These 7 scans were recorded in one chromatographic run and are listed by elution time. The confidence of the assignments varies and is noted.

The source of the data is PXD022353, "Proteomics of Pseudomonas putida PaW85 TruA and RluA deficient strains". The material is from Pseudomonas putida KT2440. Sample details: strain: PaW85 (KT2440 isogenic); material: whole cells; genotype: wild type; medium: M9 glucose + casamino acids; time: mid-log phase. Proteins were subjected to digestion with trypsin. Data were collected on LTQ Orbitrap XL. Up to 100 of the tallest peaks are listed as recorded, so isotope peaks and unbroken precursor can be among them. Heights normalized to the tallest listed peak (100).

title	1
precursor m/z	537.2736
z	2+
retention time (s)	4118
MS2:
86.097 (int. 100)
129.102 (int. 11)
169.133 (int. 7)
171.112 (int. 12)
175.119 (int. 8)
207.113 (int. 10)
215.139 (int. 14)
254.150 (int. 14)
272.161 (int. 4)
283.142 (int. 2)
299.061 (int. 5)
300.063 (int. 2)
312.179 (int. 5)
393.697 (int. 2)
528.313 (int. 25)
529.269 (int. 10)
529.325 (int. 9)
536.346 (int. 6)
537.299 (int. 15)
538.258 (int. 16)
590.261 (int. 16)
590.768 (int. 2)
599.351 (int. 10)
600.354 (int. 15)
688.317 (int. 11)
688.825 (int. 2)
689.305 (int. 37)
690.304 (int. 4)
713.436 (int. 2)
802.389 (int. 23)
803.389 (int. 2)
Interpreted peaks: {"86.097": "immonium L/I", "689.305": "y5", "802.389": "y6", "254.150": "b3-18", "529.269": "y4", "175.119": "y1", "272.161": "b3", "690.304": "y5 13C", "803.389": "y6 13C"}
Best candidate: ASIIC(cam)PQER
Confidence: 0.90
Alternative assignments: n/a
Stretches of unproven order: A1-I3, P6-E8

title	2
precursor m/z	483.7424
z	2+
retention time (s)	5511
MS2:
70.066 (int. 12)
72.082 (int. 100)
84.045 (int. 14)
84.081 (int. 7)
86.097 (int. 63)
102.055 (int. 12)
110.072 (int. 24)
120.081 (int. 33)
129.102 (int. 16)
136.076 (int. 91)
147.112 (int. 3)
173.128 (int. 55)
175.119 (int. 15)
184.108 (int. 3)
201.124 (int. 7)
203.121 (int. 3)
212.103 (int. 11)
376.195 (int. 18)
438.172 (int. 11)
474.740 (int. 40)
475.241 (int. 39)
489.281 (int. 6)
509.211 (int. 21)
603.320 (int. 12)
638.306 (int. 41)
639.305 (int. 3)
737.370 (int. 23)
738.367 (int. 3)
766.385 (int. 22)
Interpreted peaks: none made
Best candidate: unknown

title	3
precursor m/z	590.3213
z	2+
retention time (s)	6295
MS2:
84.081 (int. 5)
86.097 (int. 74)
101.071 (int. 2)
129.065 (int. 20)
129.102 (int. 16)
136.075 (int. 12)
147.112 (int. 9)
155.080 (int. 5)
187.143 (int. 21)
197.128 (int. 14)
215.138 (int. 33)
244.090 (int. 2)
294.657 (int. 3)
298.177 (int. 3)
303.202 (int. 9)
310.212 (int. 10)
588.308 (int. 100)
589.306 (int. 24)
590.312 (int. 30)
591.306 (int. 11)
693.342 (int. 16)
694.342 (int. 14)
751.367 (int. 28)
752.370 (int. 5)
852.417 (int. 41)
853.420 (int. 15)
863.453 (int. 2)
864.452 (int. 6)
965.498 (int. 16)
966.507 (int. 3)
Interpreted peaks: {"588.308": "y6", "86.097": "immonium L/I", "852.417": "y8", "215.138": "b2", "751.367": "y7", "589.306": "y6 13C", "187.143": "a2", "965.498": "y9", "853.420": "y8 13C", "197.128": "b2-18", "136.075": "immonium Y", "310.212": "b3-18", "752.370": "y7 13C", "966.507": "y9 13C", "294.657": "y6(2+)"}
Best candidate: LTITYPASTGR
Confidence: 0.90
Alternative assignments: n/a
Stretches of unproven order: L1-T2, P6-R11

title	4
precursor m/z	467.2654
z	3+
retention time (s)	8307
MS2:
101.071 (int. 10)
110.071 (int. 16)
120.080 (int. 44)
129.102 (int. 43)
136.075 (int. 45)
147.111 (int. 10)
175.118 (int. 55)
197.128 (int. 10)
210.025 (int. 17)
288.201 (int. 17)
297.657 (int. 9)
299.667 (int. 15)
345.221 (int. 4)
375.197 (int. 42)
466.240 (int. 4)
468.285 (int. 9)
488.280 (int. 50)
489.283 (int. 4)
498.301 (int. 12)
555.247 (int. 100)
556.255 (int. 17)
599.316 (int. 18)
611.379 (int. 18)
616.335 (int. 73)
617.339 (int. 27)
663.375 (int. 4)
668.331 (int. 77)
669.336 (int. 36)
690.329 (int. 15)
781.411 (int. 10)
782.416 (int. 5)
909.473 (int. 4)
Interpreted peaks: {"175.118": "y1", "611.379": "b5", "288.201": "y2", "690.329": "y6", "498.301": "b4", "345.221": "y3"}
Best candidate: RIDLLVNC(cam)AGLR
Confidence: 0.95
Alternative assignments: n/a
Stretches of unproven order: R1-L4, N7-A9

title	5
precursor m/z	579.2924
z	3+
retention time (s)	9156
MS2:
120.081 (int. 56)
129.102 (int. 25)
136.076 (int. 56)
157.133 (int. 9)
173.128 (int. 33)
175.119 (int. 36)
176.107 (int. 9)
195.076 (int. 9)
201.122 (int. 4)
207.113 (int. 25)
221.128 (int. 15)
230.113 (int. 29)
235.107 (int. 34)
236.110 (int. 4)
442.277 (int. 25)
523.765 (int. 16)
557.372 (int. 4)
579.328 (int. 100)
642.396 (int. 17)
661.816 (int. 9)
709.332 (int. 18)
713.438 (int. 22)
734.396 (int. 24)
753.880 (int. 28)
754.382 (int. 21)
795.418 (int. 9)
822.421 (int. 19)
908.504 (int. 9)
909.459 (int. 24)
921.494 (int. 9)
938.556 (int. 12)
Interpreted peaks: {"120.081": "immonium F", "175.119": "y1", "230.113": "b2", "753.880": "y12(2+)", "909.459": "y7", "754.382": "y12(2+) 13C", "523.765": "y8(2+)", "661.816": "y10(2+)", "795.418": "y6"}
Best candidate: TQALFEHNFTC(cam)IVR
Confidence: 0.90
Alternative assignments: n/a
Stretches of unproven order: T1-Q2, A3-L4, F5-E6, F9-V13

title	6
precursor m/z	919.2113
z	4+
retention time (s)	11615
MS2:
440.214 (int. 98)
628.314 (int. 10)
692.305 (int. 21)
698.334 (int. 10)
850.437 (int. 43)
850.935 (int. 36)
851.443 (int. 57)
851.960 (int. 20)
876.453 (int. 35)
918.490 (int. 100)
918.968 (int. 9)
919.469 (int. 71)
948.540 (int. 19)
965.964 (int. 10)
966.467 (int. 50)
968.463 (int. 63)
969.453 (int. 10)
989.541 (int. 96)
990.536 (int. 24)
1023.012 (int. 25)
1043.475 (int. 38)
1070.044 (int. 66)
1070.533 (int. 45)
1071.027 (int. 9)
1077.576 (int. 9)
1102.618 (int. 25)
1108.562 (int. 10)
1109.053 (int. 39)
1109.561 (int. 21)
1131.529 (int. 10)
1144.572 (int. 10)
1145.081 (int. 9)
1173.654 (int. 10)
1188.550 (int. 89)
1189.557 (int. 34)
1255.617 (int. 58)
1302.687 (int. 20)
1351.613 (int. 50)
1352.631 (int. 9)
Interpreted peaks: {"440.214": "internal PQVD", "1188.550": "y11", "1070.044": "b19(2+)", "968.463": "y9", "851.443": "b15(2+) 13C2", "1351.613": "y12", "850.437": "b15(2+)", "1043.475": "b9", "850.935": "b15(2+) 13C", "1189.557": "y11 13C", "1131.529": "y10", "698.334": "y6"}
Best candidate: HTVNSEFDIKQISSLPQVDIAYGYGNVTDTAYK
Confidence: 0.90
Alternative assignments: n/a
Stretches of unproven order: H1-I9, K10-L15, P16-D19, I20-A21, G25-V27, T28-K33

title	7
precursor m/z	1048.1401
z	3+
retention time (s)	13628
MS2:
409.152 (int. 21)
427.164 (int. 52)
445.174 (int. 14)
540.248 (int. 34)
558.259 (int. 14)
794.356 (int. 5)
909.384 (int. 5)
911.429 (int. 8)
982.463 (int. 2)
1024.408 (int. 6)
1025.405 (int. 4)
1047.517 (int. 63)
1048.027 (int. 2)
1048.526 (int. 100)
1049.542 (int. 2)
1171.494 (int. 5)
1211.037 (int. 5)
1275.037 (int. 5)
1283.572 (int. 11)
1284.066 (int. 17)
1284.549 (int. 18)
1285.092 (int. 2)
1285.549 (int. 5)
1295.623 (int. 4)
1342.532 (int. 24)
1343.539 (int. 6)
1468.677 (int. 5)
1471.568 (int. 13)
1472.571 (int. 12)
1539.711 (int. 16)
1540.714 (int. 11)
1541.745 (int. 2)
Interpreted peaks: {"1342.532": "y11", "1284.549": "y22(2+)", "445.174": "b4-17", "558.259": "b5-17", "1471.568": "y12", "1472.571": "y12 13C", "1024.408": "y8", "1343.539": "y11 13C", "909.384": "y7", "794.356": "y6", "1211.037": "y21(2+)", "1171.494": "y9", "1025.405": "y8 13C"}
Best candidate: QMTTLFGDNVH(ox)NIAIEGNFDDC(cam)QEMVK
Confidence: 0.75
Alternative assignments: QM(ox)TTLFGDNVHNIAIEGNFDDC(cam)QEMVK (0.15)
Too few site-determining ions to place the modification firmly.